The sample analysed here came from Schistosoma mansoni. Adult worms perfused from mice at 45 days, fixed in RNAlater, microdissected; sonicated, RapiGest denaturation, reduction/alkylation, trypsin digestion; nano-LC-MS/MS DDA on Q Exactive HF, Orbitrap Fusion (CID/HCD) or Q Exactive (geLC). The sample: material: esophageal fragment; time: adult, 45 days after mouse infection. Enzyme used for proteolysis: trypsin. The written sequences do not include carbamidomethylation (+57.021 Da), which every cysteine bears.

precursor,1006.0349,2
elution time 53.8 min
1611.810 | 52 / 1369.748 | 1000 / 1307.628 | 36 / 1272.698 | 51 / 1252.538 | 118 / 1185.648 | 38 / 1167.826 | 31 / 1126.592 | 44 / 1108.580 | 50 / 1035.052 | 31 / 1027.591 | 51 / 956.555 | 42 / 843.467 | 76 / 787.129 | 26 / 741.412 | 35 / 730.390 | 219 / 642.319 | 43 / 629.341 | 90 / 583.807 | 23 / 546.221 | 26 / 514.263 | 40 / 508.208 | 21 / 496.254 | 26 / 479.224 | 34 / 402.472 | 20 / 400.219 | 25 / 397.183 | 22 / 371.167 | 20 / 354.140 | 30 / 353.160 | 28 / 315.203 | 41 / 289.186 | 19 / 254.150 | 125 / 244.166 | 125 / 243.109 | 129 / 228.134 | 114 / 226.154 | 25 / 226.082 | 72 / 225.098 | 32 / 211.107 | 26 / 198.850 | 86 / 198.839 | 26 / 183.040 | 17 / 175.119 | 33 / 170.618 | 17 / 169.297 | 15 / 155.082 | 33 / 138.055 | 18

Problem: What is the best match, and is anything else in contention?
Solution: {"ATVQNQPSGTALLTWQAPK": "near certain, 99%"}

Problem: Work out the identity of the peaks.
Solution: 244.166: y2; 315.203: y3; 629.341: y5; 730.390: y6; 843.467: y7; 956.555: y8; 1027.591: y9; 1185.648: y11; 1272.698: y12; 1369.748: y13; 400.219: b4; 514.263: b5; 642.319: b6; 226.154: y2-H2O; 155.082: b2-H2O; 254.150: b3-H2O; 496.254: b5-H2O; 228.134: int. VQ; 243.109: int. QN; 371.167: int. QNQ